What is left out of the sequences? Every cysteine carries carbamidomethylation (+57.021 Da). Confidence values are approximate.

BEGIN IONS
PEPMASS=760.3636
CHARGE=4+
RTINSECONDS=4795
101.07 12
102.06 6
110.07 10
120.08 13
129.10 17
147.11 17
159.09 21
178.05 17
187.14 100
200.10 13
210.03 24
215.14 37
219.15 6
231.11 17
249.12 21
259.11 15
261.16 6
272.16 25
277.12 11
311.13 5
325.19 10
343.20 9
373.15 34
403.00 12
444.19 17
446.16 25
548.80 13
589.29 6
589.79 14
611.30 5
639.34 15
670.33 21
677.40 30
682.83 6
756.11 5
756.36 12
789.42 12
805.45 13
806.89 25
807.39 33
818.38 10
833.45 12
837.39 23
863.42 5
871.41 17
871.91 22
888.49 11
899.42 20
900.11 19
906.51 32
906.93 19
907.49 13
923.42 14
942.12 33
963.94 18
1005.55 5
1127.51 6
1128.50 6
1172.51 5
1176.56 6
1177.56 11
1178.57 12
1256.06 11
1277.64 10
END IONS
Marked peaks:
147.11: y1 +K
789.42: y6
888.49: y7 +V
548.80: y9++ +AH
818.38: y20+++
837.39: y21+++ +G
899.42: y22+++ +W
942.12: y24+++ +GA
215.14: b2 +TL
272.16: b3 +G
343.20: b4 +A
129.10: y1-H2O
325.19: b4-H2O
187.14: a2
756.11: parent-NH3++++
101.07: Imm-Q
102.06: Imm-E
110.07: Imm-H
159.09: Imm-W
756.36: parent-NH3++++ 13C
Peptide candidates:
* TLGAWGSLCNSHWDIEDAHVLCQQLK (confidence 90%)
Modified residues: only the fixed ones
Formula: C132H200N38O41S2
Calculated monoisotopic mass: 3037.4175 Da
Precursor mass error: +2.6 ppm
Bond coverage: 9 of 25
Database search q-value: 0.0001
Source protein: Scavenger receptor cysteine-rich type 1 protein M130 (CD163, Q86VB7)
Species: Homo sapiens
Neutral mass: 3037.425 Da
Order taken from the database: T1-L2, S7-D17, A18-H19, L21-L25

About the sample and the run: This one is from Homo sapiens. Global proteomics of tracheal aspirate and plasma from intubated extremely premature infants with lung injury, to find the composition and origin of lung fluid proteins and candidate biomarkers of later respiratory outcome. This deposit contains tracheal aspirate and plasma runs from different infants. Proteins were cut into peptides with trypsin. Instrument: Q Exactive (fragmentation by HCD).